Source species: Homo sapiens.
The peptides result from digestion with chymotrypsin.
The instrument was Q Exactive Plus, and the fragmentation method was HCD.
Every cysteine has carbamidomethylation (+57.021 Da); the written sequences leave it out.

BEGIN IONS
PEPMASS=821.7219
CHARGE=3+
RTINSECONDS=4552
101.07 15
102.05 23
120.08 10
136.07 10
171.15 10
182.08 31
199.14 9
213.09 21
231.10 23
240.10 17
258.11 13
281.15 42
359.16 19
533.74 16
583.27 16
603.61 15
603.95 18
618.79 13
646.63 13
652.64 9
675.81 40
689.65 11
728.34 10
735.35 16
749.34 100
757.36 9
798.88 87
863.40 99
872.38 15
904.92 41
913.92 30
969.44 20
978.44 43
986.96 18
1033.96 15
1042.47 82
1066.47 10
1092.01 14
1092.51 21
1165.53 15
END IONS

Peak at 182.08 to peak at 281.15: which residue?
Subtraction gives 99.07, which matches the residue mass of valine (V) (99.07).

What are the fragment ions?
182.08 (y1+ +Y), 281.15 (y2+ +V), 757.36 (b7+), 872.38 (b8+ +D), 1066.47 (b10+ +GH), 533.74 (b10++), 1165.53 (b11+ +V), 583.27 (b11++), 618.79 (b12++ +A), 675.81 (b13++ +N), 749.34 (b14++ +F), 798.88 (b15++ +V), 863.40 (b16++ +E), 913.92 (b17++ +T), 978.44 (b18++ +E), 1042.47 (b19++ +Q), 1092.01 (b20++ +V), 904.92 (b17-H2O++), 969.44 (b18-H2O++), 1033.96 (b19-NH3++), 171.15 (int. VV-CO), 199.14 (int. VV), 213.09 (int. ET-H2O), 231.10 (int. ET), 240.10 (int. EQ-H2O), 258.11 (int. EQ), 359.16 (int. TEQ), 101.07 (Imm-Q), 102.05 (Imm-E), 120.08 (Imm-F), 136.07 (Imm-Y), 1092.51 (b20++ 13C)

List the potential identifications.
NVRGTNDDGHVANFVETEQVVY
Probability: 99%

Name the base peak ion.
The signal at m/z 749.34 corresponds to b14++, namely the first 14 residues (NVRGTNDDGHVANF), charge 2+.